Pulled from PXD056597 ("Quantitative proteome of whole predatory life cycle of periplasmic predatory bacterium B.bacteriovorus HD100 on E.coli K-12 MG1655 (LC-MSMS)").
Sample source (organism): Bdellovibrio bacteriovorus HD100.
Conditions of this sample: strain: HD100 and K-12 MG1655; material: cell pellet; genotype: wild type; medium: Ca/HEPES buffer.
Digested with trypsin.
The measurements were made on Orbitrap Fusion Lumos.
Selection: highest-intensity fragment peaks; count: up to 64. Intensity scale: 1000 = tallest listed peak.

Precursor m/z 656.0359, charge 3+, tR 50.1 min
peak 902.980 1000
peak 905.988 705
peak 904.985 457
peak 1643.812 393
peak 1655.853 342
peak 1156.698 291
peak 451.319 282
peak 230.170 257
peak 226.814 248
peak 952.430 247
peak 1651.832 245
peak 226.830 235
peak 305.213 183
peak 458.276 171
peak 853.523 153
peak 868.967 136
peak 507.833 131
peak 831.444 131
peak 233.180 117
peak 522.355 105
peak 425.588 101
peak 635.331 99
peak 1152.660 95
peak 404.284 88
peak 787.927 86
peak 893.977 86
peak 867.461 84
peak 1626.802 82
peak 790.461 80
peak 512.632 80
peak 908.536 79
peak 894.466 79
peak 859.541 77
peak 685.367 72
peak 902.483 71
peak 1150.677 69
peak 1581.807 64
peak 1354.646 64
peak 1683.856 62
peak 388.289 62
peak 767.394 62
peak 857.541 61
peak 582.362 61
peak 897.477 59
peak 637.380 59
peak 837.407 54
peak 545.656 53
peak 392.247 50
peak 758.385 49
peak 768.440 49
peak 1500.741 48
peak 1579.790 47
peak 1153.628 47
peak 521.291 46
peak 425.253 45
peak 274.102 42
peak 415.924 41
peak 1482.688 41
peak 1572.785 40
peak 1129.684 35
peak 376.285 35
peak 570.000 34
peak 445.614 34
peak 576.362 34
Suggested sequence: (+304.21)-SENMADK(+304.21)MK(+304.21)
Certainty: 0.90
Runners-up: none in contention
Elemental formula: C65[13C]21H147N15[15N]6O25S2; Theoretical neutral mass: 1965.0845 Da; Precursor error: +0.7 ppm; Neutral mass: 1965.086 Da; Residues the ladder does not order: M4-A5
Peak annotations:
  451.319 y1
  952.430 b6
  305.213 intact tag
  507.833 y3 2+
  635.331 b3
  787.927 y8 2+
  582.362 y2
  837.407 b5
  392.247 b1
  758.385 b8 2+
  521.291 b2
  1129.684 y4
Further peaks fit a co-eluting peptide: (+304.21)-VTAVDAK(+304.21) (2+, m/z 656.41): y2 522.355, b3 576.362, y3 637.380, b5 790.461, y6 908.536